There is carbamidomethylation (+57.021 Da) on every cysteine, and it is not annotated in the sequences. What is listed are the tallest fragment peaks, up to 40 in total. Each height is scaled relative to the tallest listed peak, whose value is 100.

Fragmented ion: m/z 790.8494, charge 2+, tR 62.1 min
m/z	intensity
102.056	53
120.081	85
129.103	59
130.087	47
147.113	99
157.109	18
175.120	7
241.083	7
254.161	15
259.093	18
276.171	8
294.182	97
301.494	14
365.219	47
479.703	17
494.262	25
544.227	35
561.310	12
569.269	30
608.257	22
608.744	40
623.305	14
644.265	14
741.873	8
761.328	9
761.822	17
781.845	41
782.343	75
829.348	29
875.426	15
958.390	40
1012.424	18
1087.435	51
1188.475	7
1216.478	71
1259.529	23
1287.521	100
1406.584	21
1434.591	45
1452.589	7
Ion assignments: immonium E at 102.056 | immonium F at 120.081 | y1-H2O at 129.103 | y1-NH3 at 130.087 | y1 at 147.113 | int EE-H2O at 241.083 | b2 at 254.161 | int EE at 259.093 | y2-H2O at 276.171 | y2 at 294.182 | y3 at 365.219 | b8 2+ at 479.703 | y4 at 494.262 | b9 2+ at 544.227 | b5 at 569.269 | b10 2+ at 608.744 | y5 at 623.305 | b11 2+ at 644.265 | p-H2O 2+ at 781.845 | p-NH3 2+ at 782.343 | b7 at 829.348 | b8 at 958.390 | y8 at 1012.424 | b9 at 1087.435 | b10 at 1216.478 | a11 at 1259.529 | b11 at 1287.521 | y12-H2O at 1406.584 | b12 at 1434.591
Likeliest peptide: RPAEDMEEEQ(+0.98)AFK, 99%
PTMs: deamidation on Q10 | Precursor error: +1.1 ppm | Cleavages seen: 8 of 12 | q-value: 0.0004 | Order not fixed by the main ion series: R1-P2, A3-D5, M6-E7

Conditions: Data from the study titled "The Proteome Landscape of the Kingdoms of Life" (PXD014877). Sample conditions: organism: Gallus gallus; fraction: high-pH fraction 7. Proteolytic enzyme: trypsin. Fragmentation by HCD; spectra measured on Q Exactive.